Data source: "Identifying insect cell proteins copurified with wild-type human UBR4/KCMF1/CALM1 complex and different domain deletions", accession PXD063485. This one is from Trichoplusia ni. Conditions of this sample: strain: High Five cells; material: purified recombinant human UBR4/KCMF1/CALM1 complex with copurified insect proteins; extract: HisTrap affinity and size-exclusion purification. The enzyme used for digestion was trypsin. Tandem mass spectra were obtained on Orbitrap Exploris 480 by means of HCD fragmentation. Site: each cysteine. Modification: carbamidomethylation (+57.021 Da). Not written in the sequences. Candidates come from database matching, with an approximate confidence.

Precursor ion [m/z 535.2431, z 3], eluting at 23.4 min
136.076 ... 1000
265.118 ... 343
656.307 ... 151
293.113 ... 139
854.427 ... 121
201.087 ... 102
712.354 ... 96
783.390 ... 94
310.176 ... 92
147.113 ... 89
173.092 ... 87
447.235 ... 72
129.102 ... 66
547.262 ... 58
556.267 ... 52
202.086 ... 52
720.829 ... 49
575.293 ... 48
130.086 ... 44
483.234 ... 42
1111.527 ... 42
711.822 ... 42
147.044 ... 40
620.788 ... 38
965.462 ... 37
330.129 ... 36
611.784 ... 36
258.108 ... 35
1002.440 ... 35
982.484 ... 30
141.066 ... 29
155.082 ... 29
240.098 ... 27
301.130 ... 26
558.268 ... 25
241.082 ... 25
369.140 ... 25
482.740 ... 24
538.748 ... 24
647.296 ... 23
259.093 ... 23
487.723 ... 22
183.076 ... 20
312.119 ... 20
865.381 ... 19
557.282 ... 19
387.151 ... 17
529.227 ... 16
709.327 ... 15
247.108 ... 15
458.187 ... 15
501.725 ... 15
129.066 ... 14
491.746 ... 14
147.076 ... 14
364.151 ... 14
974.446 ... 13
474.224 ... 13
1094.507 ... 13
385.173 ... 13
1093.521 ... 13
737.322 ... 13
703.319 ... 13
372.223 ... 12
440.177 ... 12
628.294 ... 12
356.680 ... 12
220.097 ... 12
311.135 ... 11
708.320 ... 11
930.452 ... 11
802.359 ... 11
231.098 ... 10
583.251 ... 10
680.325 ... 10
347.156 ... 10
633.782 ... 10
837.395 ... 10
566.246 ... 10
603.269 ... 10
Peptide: YEAEEQAAHQHYK
Conf.: secure, 99%
PTMs: none; Theoretical neutral mass: 1602.7063 Da; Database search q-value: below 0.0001; Precursor neutral mass: 1602.707 Da; Order taken from the database: none
Peak identities:
- y1-18, 129.102
- y1-17, 130.086
- immonium Y, 136.076
- y2-17(2+), 147.076
- y1, 147.113
- int. EA-28, 173.092
- int. EA-18, 183.076
- int. EA, 201.087
- int. EE-28, 231.098
- int. EQ-18, 240.098
- int. EE-18, 241.082
- int. EQ, 258.108
- int. EE, 259.093
- a2, 265.118
- b2, 293.113
- int. HY, 301.130
- y2, 310.176
- int. EAE-18, 312.119
- int. EAE, 330.129
- y5(2+), 356.680
- b3, 364.151
- int. EEQ-18, 369.140
- int. EEQ, 387.151
- y3, 447.235
- int. AEEQ, 458.187
- int. AHQH, 474.224
- y8-17(2+), 483.234
- y8(2+), 491.746
- y9-18(2+), 547.262
- y9(2+), 556.267
- y4-18, 557.282
- y4-17, 558.268
- int. HQHY, 566.246
- y4, 575.293
- y10-18(2+), 611.784
- y10(2+), 620.788
- y11-18(2+), 647.296
- y11(2+), 656.307
- y12-18(2+), 711.822
- y5, 712.354
- y12(2+), 720.829
- y6, 783.390
- p(2+), 802.359
- y7-17, 837.395
- y7, 854.427
- y8-17, 965.462
- y8, 982.484
- y9-18, 1093.521
- y9-17, 1094.507
- y9, 1111.527